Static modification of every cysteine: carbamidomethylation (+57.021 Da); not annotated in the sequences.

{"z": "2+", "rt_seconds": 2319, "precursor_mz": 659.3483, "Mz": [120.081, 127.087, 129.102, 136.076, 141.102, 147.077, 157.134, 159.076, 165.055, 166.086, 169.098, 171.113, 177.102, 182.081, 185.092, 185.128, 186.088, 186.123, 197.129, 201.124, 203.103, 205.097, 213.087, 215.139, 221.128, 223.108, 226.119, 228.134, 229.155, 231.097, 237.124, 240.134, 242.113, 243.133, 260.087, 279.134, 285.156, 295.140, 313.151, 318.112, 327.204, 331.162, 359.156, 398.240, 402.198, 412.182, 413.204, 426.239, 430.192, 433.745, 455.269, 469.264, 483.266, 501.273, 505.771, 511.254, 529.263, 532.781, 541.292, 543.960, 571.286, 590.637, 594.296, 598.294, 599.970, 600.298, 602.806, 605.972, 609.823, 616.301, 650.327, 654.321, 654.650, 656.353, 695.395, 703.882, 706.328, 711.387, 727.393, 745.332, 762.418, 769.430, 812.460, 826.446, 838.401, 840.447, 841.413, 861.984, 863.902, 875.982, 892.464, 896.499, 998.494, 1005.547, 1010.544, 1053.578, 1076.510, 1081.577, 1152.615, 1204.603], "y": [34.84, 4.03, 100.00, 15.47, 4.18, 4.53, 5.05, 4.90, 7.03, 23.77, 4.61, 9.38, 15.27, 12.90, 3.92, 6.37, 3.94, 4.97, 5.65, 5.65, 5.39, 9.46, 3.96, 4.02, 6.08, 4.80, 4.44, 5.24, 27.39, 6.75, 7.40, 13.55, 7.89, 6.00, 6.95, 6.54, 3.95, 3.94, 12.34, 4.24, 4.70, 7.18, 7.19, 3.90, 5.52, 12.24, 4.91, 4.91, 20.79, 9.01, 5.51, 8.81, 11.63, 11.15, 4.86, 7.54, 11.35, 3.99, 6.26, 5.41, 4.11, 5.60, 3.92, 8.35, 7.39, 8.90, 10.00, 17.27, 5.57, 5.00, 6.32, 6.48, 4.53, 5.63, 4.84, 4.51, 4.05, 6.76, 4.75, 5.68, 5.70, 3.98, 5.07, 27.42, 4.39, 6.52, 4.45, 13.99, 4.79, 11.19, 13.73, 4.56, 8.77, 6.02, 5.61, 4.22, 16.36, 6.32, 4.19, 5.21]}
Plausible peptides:
1) SGPAISRINNAAF (near certain)
Mods: none
Molecular formula: C57H92N18O18
Theoretical neutral mass: 1316.6837 Da
Precursor mass error: -1.3 ppm
Share of listed intensity explained: 19%
Backbone bonds with an ion: 7 of 12
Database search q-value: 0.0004
Protein: Ribose-phosphate pyrophosphokinase 2 (PRPS2, P11908)
Precursor neutral mass: 1316.682 Da
Explained peaks:
m/z 120.081: immonium F
m/z 166.086: y1
m/z 237.124: y2
m/z 242.113: b3
m/z 285.156: a4
m/z 295.140: b4-H2O
m/z 313.151: b4
m/z 398.240: a5
m/z 426.239: b5
m/z 505.771: b10²⁺
m/z 532.781: b11-NH3²⁺
m/z 541.292: b11²⁺
m/z 892.464: y8
m/z 896.499: b9
m/z 1005.547: y9
m/z 1010.544: b10
m/z 1053.578: a11
m/z 1081.577: b11
m/z 1152.615: b12

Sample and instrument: The sample was sourced from Homo sapiens. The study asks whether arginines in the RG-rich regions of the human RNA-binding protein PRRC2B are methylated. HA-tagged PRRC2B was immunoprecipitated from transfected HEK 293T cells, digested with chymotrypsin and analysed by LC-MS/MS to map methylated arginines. Sample conditions: strain: HEK 293T; extract: chymotrypsin digest. Protein digestion was performed with chymotrypsin. Precursors were fragmented using HCD; instrument: Q Exactive.